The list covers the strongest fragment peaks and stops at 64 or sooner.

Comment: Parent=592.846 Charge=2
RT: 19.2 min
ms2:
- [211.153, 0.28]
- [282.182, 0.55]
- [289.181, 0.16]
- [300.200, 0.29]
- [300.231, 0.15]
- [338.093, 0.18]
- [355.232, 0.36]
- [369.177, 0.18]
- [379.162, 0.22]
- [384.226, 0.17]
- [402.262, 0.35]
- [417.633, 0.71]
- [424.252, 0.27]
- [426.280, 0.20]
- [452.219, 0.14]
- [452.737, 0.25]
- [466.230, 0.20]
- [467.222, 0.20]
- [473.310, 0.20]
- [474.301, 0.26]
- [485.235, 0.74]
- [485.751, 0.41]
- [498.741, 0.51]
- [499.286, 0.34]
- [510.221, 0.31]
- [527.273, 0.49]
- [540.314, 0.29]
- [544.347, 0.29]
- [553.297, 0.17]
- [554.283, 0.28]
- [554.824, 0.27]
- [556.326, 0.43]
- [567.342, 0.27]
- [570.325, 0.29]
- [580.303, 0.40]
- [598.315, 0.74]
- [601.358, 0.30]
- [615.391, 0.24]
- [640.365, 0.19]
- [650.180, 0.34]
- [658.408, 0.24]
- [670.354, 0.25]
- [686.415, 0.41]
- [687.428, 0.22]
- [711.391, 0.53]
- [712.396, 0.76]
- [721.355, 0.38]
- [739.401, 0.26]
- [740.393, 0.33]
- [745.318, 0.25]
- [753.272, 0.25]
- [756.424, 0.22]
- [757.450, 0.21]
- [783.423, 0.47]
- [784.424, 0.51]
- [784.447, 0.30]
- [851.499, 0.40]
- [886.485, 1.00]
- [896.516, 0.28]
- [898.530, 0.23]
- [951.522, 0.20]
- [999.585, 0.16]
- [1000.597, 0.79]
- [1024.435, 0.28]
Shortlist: {"[Carbamidomethyl]-KLEAAAAALAAK": 0.45, "K[Carbamidomethyl]LEAAAAALAAK": 0.40}
The peaks do not settle the modification site.
Assignments (first sequence): 886.49 y10, 712.40 b7, 282.18 b2-NH3, 783.42 b8, 686.42 y8, 499.29 b4, 544.35 y6, 570.33 b5, 896.52 b9, 615.39 y7, 757.45 y9, 473.31 y5, 553.30 b5-NH3, 999.59 y11

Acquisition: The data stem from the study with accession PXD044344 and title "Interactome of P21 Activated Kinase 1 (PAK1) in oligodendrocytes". The analysed material came from Rattus norvegicus. The study asks which proteins bind P21-activated kinase 1 (PAK1) in oligodendrocytes, to find candidate regulators that keep PAK1 inactive during myelin formation. PAK1 was immunoprecipitated from primary rat oligodendrocyte cultures and its binding partners were identified by mass spectrometry. The sample: material: primary oligodendrocyte culture cells; treatment: anti-PAK1 immunoprecipitation; time: 4 days in vitro; extract: PAK1 immunoprecipitate, in-gel trypsin digest. The proteins had been digested by trypsin. Data were collected on timsTOF Pro.